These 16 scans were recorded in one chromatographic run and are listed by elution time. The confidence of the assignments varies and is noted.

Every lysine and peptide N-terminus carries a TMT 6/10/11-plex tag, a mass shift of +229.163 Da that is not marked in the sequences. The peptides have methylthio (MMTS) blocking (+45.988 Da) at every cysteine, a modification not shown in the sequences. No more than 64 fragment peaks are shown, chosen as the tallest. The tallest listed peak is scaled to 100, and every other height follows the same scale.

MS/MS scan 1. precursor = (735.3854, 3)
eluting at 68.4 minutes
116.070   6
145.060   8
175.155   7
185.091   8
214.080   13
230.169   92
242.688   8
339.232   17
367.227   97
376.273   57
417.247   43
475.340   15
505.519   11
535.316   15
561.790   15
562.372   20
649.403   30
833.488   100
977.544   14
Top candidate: HPASLSSSGSSGSPSSSVK
Confidence: probable
Matched intensity: 92%
Backbone bonds with an ion: 8 of 18
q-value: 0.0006
Residues the ladder does not order: P2-A3, S4-S11, G12-S13, P14-S15
Peaks accounted for:
- 145.06: internal-SG
- 185.09: internal-SP
- 230.17: intact tag
- 339.23: a1
- 367.23: b1
- 376.27: y1
- 417.25: y6++
- 475.34: y2
- 535.32: b3
- 561.79: b10-H2O++
- 562.37: y3
- 649.40: y4
- 833.49: y6
- 977.54: y8

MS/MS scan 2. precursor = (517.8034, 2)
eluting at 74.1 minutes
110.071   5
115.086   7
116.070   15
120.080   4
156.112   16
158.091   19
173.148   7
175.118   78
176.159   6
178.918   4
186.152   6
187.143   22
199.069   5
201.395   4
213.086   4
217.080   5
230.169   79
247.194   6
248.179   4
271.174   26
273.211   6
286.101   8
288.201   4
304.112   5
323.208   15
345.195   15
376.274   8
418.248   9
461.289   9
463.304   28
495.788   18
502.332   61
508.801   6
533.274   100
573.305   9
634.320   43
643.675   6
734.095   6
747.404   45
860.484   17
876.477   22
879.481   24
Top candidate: TSDTIIR
Confidence: probable
Matched intensity: 65%
Backbone bonds with an ion: 5 of 6
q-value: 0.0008
Residues the ladder does not order: T1-S2
Peaks accounted for:
- 158.09: y1-NH3
- 175.12: y1
- 199.07: internal-DT-H2O
- 217.08: internal-DT
- 230.17: intact tag
- 271.17: y2-NH3
- 286.10: internal-SDT-H2O
- 288.20: y2
- 304.11: internal-SDT
- 418.25: b2
- 502.33: y4
- 508.80: precursor-H2O++
- 533.27: b3
- 634.32: b4
- 747.40: b5
- 860.48: b6

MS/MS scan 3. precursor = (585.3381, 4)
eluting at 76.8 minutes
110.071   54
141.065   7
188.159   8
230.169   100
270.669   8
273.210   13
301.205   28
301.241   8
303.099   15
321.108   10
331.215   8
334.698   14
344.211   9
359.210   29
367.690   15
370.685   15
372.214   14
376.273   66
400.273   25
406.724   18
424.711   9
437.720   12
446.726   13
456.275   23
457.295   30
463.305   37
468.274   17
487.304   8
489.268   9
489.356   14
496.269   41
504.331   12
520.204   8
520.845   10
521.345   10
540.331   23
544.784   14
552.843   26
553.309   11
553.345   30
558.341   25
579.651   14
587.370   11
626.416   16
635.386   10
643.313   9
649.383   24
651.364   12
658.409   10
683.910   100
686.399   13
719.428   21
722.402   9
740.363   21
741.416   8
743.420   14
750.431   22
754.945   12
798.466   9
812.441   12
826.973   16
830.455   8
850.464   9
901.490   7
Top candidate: AVGTQGSAAPGNKDHLK
Confidence: secure
Matched intensity: 53%
Backbone bonds with an ion: 13 of 16
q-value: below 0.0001
Residues the ladder does not order: G11-D14
Peaks accounted for:
- 110.07: immonium H
- 230.17: intact tag
- 273.21: a1
- 301.21: b1
- 376.27: y1
- 400.27: b2
- 456.28: y8+++
- 457.30: b3
- 489.36: y2
- 540.33: b4-H2O
- 558.34: b4
- 626.42: y3
- 635.39: y7++
- 658.41: a5
- 683.91: y8++
- 686.40: b5
- 719.43: y9++
- 743.42: b6
- 754.95: y10++
- 798.47: y11++
- 812.44: b7-H2O
- 826.97: y12++
- 830.46: b7
- 901.49: b8

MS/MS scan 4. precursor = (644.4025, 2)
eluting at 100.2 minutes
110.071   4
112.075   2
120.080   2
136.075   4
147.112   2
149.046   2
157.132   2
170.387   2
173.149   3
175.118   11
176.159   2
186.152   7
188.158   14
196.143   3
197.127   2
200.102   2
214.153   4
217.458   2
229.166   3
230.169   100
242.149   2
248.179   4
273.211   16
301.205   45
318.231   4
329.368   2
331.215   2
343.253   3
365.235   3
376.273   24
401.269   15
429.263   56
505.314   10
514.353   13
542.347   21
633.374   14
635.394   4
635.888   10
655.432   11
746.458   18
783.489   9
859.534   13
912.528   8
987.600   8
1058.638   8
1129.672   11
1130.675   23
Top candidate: AQIIQEK
Confidence: uncertain
Runners-up: AQLIQEK, uncertain; AQLLQEK, outside chance
Peaks accounted for, assuming the first:
- 214.15: internal-QI-CO
- 230.17: intact tag
- 242.15: internal-QI
- 273.21: a1
- 301.21: b1
- 376.27: y1
- 401.27: a2
- 429.26: b2
- 505.31: y2
- 514.35: a3
- 542.35: b3
- 633.37: y3
- 635.39: precursor-H2O++
- 635.89: precursor-NH3++
- 655.43: b4
- 746.46: y4
- 783.49: b5
- 859.53: y5
- 912.53: b6
- 987.60: y6

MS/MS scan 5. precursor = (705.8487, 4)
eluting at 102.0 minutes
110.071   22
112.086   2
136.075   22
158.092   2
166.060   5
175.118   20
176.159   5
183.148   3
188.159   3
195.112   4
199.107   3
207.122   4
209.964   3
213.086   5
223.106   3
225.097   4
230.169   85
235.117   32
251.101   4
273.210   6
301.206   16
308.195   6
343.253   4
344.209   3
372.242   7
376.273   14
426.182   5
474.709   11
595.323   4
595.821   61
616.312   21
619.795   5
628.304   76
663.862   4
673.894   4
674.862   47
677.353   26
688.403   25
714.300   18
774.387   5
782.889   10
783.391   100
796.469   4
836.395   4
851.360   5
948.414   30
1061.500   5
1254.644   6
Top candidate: NTKGSEDYPDPPLPHSYSSDR
Confidence: probable
Matched intensity: 74%
Backbone bonds with an ion: 9 of 20
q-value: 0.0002
Residues the ladder does not order: T2-D7, P9-D10, S16-D20
Peaks accounted for:
- 110.07: immonium H
- 112.09: immonium R-NH3
- 136.08: immonium Y
- 158.09: y1-NH3
- 175.12: y1
- 195.11: internal-PP
- 207.12: internal-PH-CO
- 213.09: internal-PD
- 223.11: internal-SY-CO
- 225.10: internal-HS
- 230.17: intact tag
- 235.12: internal-PH
- 251.10: internal-SY
- 308.20: internal-PPL
- 344.21: b1
- 426.18: y7++
- 474.71: y8++
- 595.82: b7++
- 619.80: y11-NH3++
- 628.30: y11++
- 677.35: b8++
- 714.30: y6
- 774.39: b10-H2O++
- 783.39: b10++
- 851.36: y7
- 948.41: y8
- 1061.50: y9

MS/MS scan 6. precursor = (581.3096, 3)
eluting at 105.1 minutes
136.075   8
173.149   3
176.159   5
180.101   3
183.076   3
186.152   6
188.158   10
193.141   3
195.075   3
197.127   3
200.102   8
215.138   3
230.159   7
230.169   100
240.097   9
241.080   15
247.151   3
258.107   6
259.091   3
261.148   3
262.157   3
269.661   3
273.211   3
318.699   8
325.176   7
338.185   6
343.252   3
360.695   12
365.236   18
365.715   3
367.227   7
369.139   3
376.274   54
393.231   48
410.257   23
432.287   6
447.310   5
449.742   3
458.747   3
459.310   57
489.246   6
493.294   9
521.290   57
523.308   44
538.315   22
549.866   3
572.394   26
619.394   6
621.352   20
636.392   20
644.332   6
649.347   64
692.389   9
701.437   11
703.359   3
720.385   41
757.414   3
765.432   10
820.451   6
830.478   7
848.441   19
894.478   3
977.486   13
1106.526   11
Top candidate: YQQAQEEIM(ox)K
Confidence: secure
Matched intensity: 80%
Backbone bonds with an ion: 9 of 9
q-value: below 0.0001
Residues the ladder does not order: none
Peaks accounted for:
- 136.08: immonium Y
- 200.10: internal-QA
- 230.16: y2-CH4SO++
- 230.17: intact tag
- 240.10: internal-QE-H2O
- 241.08: internal-EE-H2O
- 258.11: internal-QE
- 259.09: internal-EE
- 262.16: y2++
- 318.70: y3++
- 365.24: a1
- 376.27: y1
- 393.23: b1
- 459.31: y2-CH4SO
- 493.29: a2
- 521.29: b2
- 523.31: y2
- 572.39: y3-CH4SO
- 621.35: a3
- 636.39: y3
- 649.35: b3
- 692.39: a4
- 701.44: y4-CH4SO
- 703.36: b4-NH3
- 720.39: b4
- 765.43: y4
- 820.45: a5
- 830.48: y5-CH4SO
- 848.44: b5
- 894.48: y5
- 977.49: b6
- 1106.53: b7

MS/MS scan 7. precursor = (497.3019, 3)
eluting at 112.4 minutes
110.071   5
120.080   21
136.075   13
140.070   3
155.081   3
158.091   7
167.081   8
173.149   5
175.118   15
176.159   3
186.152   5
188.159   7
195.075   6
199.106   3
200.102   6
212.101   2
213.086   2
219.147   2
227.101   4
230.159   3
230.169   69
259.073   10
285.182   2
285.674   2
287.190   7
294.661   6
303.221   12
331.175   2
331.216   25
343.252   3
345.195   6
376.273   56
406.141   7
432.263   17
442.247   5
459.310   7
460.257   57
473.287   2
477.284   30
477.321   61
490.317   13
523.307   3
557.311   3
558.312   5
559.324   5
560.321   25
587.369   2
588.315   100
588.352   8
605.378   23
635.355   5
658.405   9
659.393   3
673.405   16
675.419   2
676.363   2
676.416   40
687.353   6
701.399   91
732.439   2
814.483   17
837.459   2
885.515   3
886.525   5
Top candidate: TEQLIAQTK
Confidence: secure
Matched intensity: 73%
Backbone bonds with an ion: 8 of 8
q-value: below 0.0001
Residues the ladder does not order: none
Peaks accounted for:
- 200.10: internal-AQ
- 230.16: y2-H2O++
- 230.17: intact tag
- 303.22: a1
- 331.22: b1
- 376.27: y1
- 432.26: a2
- 442.25: b2-H2O
- 459.31: y2-H2O
- 460.26: b2
- 477.32: y2
- 560.32: a3
- 587.37: y3-H2O
- 588.32: b3
- 588.35: y3-NH3
- 605.38: y3
- 658.41: y4-H2O
- 659.39: y4-NH3
- 673.41: a4
- 676.42: y4
- 701.40: b4
- 814.48: b5
- 885.52: b6

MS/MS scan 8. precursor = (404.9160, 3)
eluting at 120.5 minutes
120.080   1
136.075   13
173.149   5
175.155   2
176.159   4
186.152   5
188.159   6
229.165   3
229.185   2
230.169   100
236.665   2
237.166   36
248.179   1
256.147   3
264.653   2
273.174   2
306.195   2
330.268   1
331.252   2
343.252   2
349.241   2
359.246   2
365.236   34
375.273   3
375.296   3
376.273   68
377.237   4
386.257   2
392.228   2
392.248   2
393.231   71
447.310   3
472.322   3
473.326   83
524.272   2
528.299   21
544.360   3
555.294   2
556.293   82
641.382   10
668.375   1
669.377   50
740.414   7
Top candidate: SPASPAPK
Confidence: favoured
Peaks accounted for:
- 230.17: intact tag
- 237.17: y2++
- 359.25: y1-NH3
- 376.27: y1
- 386.26: a2
- 473.33: y2
- 544.36: y3
- 641.38: a5
- 669.38: b5
- 740.41: b6

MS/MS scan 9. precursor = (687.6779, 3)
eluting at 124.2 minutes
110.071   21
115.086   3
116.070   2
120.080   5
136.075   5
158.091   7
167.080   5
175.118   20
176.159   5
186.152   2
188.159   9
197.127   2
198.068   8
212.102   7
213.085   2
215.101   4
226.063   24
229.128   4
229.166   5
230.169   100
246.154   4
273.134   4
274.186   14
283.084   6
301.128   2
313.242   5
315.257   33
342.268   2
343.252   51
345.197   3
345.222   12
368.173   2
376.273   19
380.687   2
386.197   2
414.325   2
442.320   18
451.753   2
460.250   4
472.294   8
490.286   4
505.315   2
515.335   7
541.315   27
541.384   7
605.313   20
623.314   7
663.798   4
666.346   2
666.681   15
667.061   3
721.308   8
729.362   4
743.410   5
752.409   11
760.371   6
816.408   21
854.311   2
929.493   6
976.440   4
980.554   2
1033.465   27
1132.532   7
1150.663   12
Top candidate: IM(ox)DPNIVGSEHYDVAR
Confidence: secure
Matched intensity: 65%
Backbone bonds with an ion: 13 of 15
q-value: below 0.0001
Residues the ladder does not order: P4-N5, S9-E10
Peaks accounted for:
- 110.07: immonium H
- 136.08: immonium Y
- 158.09: y1-NH3
- 175.12: y1
- 212.10: internal-PN
- 213.09: internal-DP
- 215.10: internal-DV
- 229.13: y2-NH3
- 230.17: intact tag
- 246.15: y2
- 273.13: internal-HY-CO
- 301.13: internal-HY
- 315.26: a1
- 343.25: b1
- 345.22: y3
- 380.69: y6++
- 460.25: y4
- 490.29: b2
- 541.32: b3-CH4SO
- 605.31: b3
- 623.31: y5
- 666.35: precursor-CH4SO+++
- 752.41: b5-CH4SO
- 760.37: y6
- 816.41: b5
- 929.49: b6
- 976.44: y8
- 1033.47: y9
- 1132.53: y10

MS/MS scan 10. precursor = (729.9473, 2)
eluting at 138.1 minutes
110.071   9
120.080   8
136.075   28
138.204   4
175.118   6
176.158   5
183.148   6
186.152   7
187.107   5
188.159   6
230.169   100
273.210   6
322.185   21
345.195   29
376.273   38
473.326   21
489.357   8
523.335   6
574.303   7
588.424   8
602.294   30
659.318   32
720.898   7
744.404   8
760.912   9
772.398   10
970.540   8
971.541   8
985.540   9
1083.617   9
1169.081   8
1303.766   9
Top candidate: DQEGIVVLK
Confidence: secure
Matched intensity: 62%
Backbone bonds with an ion: 7 of 8
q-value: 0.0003
Residues the ladder does not order: Q2-E3
Peaks accounted for:
- 230.17: intact tag
- 345.20: b1
- 376.27: y1
- 489.36: y2
- 574.30: a3
- 588.42: y3
- 602.29: b3
- 659.32: b4
- 744.40: a5
- 772.40: b5
- 970.54: b7
- 971.54: b7 isotope
- 1083.62: b8

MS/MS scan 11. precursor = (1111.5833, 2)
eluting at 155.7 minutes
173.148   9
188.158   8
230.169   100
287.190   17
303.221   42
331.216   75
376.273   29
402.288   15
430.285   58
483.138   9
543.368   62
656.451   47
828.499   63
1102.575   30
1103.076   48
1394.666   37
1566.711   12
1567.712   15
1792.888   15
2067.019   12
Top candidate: TVLLGDSTEGGSGWQEK
Confidence: probable
Matched intensity: 92%
Backbone bonds with an ion: 6 of 16
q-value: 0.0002
Residues the ladder does not order: G5-D6, S7-E16
Peaks accounted for:
- 230.17: intact tag
- 303.22: a1
- 331.22: b1
- 376.27: y1
- 402.29: a2
- 430.29: b2
- 543.37: b3
- 656.45: b4
- 828.50: b6
- 1102.58: precursor-H2O++
- 1103.08: precursor-NH3++
- 1394.67: y11
- 1566.71: y13
- 1567.71: y13 isotope
- 1792.89: y15

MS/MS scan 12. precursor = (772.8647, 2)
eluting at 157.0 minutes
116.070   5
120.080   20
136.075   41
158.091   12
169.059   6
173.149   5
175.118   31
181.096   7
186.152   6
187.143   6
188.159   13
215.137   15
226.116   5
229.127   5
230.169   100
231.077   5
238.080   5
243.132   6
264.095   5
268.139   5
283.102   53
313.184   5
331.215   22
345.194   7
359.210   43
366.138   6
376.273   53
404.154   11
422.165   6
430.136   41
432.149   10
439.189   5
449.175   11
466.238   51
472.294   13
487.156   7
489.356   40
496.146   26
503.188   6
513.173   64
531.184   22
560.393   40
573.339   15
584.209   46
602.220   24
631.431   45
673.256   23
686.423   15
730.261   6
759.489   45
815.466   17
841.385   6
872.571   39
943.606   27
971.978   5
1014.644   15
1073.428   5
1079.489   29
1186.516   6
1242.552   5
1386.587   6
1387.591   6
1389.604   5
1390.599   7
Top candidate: ELTLECDYQR
Confidence: secure
Matched intensity: 33%
Backbone bonds with an ion: 8 of 9
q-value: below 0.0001
Residues the ladder does not order: C6-D7
Peaks accounted for:
- 136.08: immonium Y
- 158.09: y1-NH3
- 175.12: y1
- 230.17: intact tag
- 331.22: a1
- 359.21: b1
- 466.24: y3
- 472.29: b2
- 573.34: b3
- 686.42: b4
- 730.26: y5
- 815.47: b5
- 1073.43: y8
- 1079.49: b7
- 1186.52: y9
- 1242.55: b8

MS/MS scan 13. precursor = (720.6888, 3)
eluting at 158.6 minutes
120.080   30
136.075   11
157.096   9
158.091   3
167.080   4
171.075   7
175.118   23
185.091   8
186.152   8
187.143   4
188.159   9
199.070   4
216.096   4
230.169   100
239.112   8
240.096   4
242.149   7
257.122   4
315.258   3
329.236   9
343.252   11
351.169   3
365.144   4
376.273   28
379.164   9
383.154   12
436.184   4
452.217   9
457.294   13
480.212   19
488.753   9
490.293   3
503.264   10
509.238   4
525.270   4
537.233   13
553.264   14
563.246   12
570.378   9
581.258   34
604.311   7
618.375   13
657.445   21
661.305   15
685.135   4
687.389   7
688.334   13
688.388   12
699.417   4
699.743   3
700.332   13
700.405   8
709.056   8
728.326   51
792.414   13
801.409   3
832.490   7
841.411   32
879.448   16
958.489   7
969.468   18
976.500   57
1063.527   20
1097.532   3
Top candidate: CTTFLQQSPSGSSATTLR
Confidence: secure
Matched intensity: 64%
Backbone bonds with an ion: 12 of 17
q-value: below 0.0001
Residues the ladder does not order: G11-A14, T15-L17
Peaks accounted for:
- 120.08: immonium F
- 157.10: internal-SP-CO
- 158.09: y1-NH3
- 167.08: internal-SP-H2O
- 175.12: y1
- 185.09: internal-SP
- 216.10: internal-QS
- 230.17: intact tag
- 242.15: internal-LQ
- 257.12: internal-QQ
- 351.17: a1
- 379.16: b1
- 452.22: a2
- 480.21: b2
- 488.75: y10++
- 490.29: y4
- 553.26: a3
- 563.25: b3-H2O
- 581.26: b3
- 700.33: a4
- 728.33: b4
- 792.41: y8
- 841.41: b5
- 879.45: y9
- 958.49: y10-H2O
- 969.47: b6
- 976.50: y10
- 1063.53: y11
- 1097.53: b7

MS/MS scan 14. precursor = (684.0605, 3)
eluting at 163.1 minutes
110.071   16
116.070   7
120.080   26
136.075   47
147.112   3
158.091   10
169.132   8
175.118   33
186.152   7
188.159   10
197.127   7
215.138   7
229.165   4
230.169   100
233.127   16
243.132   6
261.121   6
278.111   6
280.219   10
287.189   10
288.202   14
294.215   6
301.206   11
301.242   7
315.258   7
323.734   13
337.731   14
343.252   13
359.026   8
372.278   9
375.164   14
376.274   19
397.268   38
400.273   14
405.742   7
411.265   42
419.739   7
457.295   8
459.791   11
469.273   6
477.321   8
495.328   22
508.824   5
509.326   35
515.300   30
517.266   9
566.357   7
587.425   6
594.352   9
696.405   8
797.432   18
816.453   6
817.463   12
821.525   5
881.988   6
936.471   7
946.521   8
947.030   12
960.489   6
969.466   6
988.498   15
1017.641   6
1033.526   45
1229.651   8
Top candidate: KSFPVPYNLEELR
Confidence: secure
Matched intensity: 51%
Backbone bonds with an ion: 10 of 12
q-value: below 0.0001
Residues the ladder does not order: Y7-N8, L9-E10
Peaks accounted for:
- 120.08: immonium F
- 136.08: immonium Y
- 158.09: y1-NH3
- 175.12: y1
- 230.17: intact tag
- 288.20: y2
- 294.22: b1++
- 337.73: b2++
- 375.16: internal-PYN
- 411.27: b3++
- 459.79: b4++
- 509.33: b5++
- 517.27: y8++
- 587.43: b1
- 696.41: b8++
- 817.46: b10++
- 821.53: b3
- 881.99: b11++
- 936.47: y7
- 1017.64: b5
- 1033.53: y8
- 1229.65: y10

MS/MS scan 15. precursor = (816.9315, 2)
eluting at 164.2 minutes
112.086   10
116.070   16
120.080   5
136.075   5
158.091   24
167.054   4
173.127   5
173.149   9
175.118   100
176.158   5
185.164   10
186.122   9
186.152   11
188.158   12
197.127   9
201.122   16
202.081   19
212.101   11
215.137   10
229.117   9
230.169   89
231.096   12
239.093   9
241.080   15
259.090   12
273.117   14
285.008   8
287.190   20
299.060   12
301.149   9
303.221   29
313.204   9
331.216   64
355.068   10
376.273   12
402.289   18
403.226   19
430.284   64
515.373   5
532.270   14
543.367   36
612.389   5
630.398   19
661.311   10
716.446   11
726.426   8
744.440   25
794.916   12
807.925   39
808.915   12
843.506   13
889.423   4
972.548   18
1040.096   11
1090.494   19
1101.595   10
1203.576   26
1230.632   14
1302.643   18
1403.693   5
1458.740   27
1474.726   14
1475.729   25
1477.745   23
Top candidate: SLSPLSASEELDR
Confidence: outside chance
Runners-up: SLSPLSASEEDLR, outside chance
Peaks accounted for, assuming the first:
- 112.09: immonium R-NH3
- 158.09: y1-NH3
- 175.12: y1
- 230.17: intact tag
- 273.12: y2-NH3
- 402.29: a2
- 403.23: y3
- 430.28: b2
- 532.27: y4
- 661.31: y5
- 807.93: precursor-H2O++
- 972.55: b8
- 1101.60: b9
- 1203.58: y11
- 1230.63: b10
- 1458.74: b12

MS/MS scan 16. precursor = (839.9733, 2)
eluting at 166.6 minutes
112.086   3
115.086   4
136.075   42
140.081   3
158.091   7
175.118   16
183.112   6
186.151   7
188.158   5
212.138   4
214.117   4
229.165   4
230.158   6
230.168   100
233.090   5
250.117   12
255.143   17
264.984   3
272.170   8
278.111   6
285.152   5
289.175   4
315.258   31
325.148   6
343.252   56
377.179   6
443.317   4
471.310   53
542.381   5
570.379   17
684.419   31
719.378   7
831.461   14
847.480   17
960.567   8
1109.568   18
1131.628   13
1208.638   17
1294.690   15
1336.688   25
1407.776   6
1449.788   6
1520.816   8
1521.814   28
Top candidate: LQVNYLGNYIPR
Confidence: secure
Matched intensity: 85%
Backbone bonds with an ion: 10 of 11
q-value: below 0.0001
Residues the ladder does not order: G7-N8
Peaks accounted for:
- 112.09: immonium R-NH3
- 136.08: immonium Y
- 158.09: y1-NH3
- 175.12: y1
- 214.12: internal-VN
- 230.17: intact tag
- 250.12: internal-NY-CO
- 255.14: y2-NH3
- 272.17: y2
- 278.11: internal-NY
- 285.15: internal-LGN
- 315.26: a1
- 343.25: b1
- 377.18: internal-VNY
- 443.32: a2
- 471.31: b2
- 542.38: a3
- 570.38: b3
- 684.42: b4
- 719.38: y6
- 831.46: precursor-NH3++
- 847.48: b5
- 960.57: b6
- 1109.57: y9
- 1131.63: b8
- 1208.64: y10
- 1294.69: b9
- 1336.69: y11
- 1407.78: b10

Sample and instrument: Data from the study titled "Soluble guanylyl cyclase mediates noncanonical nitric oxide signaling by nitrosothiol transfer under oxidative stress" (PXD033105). The study covers Mus musculus and Rattus norvegicus. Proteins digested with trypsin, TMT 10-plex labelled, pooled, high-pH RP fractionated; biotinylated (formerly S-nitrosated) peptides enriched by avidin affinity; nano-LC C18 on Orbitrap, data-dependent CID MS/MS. Digestion: trypsin. Measured on Q Exactive HF.